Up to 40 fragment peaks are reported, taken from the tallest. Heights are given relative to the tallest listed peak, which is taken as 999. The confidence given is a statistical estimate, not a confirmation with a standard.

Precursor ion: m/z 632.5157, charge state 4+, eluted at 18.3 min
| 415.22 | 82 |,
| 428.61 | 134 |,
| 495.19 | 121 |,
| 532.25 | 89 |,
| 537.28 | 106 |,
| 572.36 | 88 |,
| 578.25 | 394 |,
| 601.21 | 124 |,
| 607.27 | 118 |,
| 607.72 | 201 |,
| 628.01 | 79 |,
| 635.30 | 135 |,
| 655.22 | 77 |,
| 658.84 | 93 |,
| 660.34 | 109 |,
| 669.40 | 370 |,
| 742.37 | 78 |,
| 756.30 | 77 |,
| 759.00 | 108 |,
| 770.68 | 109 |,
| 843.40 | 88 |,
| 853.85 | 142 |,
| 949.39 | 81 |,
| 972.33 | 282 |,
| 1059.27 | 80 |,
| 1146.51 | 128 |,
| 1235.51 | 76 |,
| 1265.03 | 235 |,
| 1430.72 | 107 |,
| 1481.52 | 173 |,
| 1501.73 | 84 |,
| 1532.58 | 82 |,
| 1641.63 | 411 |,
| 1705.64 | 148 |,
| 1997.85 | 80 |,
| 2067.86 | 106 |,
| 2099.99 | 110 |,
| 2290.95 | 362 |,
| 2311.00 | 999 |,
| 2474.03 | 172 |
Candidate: GC(cam)PDTDGDGIADKDDKC(cam)PTVAGPK with a calcium ion in place of two protons (+37.947 Da) (unlocalised)
Confidence: 40%
Runners-up: n/a
Peak assignments: 669.40 y(7); 1146.51 y(22)-H2O 2+; 770.68 y(22) 3+; 1430.72 y(13); 1501.73 y(14); 415.22 y(8) 2+; 628.01 prec-H2O 4+; 742.37 y(14)-H2O 2+; 1235.51 y(23) 2+

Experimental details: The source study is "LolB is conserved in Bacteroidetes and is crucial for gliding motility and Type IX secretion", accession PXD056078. Origin (species): Flavobacterium johnsoniae. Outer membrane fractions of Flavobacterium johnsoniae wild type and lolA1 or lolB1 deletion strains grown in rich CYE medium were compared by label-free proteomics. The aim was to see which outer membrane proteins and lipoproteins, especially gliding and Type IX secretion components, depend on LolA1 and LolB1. The proteins had been digested by trypsin. The peptides were measured on timsTOF Pro.